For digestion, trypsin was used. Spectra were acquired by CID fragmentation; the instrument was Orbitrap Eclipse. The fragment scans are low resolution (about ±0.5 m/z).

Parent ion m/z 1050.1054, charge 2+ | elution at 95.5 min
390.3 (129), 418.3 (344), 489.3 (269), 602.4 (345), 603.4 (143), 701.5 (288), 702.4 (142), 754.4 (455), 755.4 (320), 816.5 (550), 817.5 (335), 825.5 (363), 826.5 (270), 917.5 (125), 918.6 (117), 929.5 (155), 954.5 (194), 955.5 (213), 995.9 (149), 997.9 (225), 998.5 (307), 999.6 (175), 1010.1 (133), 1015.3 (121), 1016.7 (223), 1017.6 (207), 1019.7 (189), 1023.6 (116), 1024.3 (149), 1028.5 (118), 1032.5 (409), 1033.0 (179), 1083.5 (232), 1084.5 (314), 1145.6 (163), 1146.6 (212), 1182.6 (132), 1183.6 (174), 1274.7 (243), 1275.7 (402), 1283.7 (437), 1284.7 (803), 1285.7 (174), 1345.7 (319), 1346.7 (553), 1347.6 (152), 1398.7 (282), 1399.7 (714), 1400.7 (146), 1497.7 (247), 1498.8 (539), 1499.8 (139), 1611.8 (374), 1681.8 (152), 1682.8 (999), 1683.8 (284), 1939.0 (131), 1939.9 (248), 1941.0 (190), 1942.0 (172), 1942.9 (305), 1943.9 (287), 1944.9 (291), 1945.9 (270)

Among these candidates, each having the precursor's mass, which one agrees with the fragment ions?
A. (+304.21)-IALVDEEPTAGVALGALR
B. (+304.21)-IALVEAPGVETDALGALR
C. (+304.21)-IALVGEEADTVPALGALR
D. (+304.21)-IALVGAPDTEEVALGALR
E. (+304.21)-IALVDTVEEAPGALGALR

E: (+304.21)-IALVDTVEEAPGALGALR. Matching b and y ions: 12 for A, 12 for B, 11 for C, 10 for D and 21 for E.

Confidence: 99%
Fragment assignments: a1 at 390.3; b1 at 418.3; b2 at 489.3; b3 at 602.4; b3 iso1 at 603.4; b4 at 701.5; b4 iso1 at 702.4; y8 at 754.4; b5 at 816.5; b5 iso1 at 817.5; y9 at 825.5; b6 at 917.5; y10 at 954.5; b7-H2O at 998.5; b7-H2O iso1 at 999.6; b7 at 1016.7; y11 at 1083.5; b8 at 1145.6; y12 at 1182.6; b9 at 1274.7; y13 at 1283.7; b10 at 1345.7; y14 at 1398.7; y15 at 1497.7; y17 at 1681.8